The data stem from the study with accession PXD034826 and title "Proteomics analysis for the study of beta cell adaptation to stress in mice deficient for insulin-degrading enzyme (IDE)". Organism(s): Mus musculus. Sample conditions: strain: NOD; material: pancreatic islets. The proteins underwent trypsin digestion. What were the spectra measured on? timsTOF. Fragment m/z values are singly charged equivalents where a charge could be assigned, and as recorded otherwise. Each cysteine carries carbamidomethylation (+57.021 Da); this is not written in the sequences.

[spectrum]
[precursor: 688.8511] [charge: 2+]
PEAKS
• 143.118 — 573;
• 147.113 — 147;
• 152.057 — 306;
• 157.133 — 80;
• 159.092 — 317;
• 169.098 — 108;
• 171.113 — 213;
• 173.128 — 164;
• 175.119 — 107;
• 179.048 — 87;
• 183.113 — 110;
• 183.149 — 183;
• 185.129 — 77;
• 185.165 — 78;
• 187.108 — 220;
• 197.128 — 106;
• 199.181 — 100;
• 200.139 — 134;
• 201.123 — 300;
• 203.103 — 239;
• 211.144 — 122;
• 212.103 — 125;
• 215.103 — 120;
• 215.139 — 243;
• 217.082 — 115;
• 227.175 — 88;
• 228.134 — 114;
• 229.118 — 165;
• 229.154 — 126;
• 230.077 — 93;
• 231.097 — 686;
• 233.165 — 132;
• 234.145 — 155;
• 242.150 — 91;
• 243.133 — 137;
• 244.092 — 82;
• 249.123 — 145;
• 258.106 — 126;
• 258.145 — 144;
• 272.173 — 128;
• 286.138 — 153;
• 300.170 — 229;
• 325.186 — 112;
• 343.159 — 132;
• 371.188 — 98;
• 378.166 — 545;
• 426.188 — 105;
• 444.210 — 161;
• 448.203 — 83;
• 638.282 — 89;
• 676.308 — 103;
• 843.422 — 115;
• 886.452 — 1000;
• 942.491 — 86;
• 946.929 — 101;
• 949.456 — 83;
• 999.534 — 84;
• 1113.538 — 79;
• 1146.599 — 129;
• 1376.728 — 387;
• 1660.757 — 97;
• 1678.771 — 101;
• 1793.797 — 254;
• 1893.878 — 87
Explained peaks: y1 at 147.113, a2 at 203.103, b2 at 231.097, y2-H2O at 258.145, int. LDG at 286.138, b3 at 378.166, y4 at 448.203, y6 at 676.308, y8 at 886.452, y9 at 999.534, y10 at 1146.599
Likeliest peptide: TEFIPLLDGDEK
Assignment confidence: confident
Mods: none
Molecular formula: C62H97N13O22
Theoretical neutral mass: 1375.6871 Da
Error: +0.4 ppm
Matched intensity: 30%
Backbone bonds with an ion: 6 of 11
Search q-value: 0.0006
Neutral mass: 1375.688 Da
Order not shown by the fragments: T1-E2, P5-L6, L7-D8, G9-E11